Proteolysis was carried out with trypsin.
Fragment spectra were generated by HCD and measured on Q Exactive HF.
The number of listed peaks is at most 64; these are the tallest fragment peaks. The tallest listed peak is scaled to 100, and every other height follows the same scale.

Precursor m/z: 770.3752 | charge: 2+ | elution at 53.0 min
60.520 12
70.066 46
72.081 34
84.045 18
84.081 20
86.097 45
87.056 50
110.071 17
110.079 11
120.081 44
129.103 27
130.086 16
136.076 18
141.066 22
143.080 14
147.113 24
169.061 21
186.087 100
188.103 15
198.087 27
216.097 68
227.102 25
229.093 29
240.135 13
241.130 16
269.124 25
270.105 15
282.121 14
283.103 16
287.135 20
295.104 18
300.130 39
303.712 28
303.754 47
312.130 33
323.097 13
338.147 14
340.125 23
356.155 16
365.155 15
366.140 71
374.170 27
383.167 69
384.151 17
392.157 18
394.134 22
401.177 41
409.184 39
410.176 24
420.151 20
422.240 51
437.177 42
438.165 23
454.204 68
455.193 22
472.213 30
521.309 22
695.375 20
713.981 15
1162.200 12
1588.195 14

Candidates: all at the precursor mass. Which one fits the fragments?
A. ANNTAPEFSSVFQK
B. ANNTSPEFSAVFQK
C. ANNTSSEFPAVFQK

A - ANNTAPEFSSVFQK. Match counts for b and y ions: 8 for A, 6 for B and 6 for C.

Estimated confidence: 99%
Ion assignments:
70.066,P immonium
72.081,V immonium
84.045,E-H2O immonium
84.081,K-NH3 immonium
87.056,N immonium
120.081,F immonium
129.103,y1-H2O
130.086,y1-NH3
147.113,y1
169.061,b2-NH3
186.087,b2
188.103,internal NT-CO
198.087,internal NT-H2O
216.097,internal NT
227.102,internal PE
229.093,internal NN
269.124,internal NTA-H2O
282.121,b3-H2O
283.103,b3-NH3
287.135,internal NTA
300.130,b3
374.170,internal PEF
383.167,b4-H2O
384.151,b4-NH3
401.177,b4
422.240,y3
454.204,b5-H2O
455.193,b5-NH3
472.213,b5
521.309,y4
695.375,y6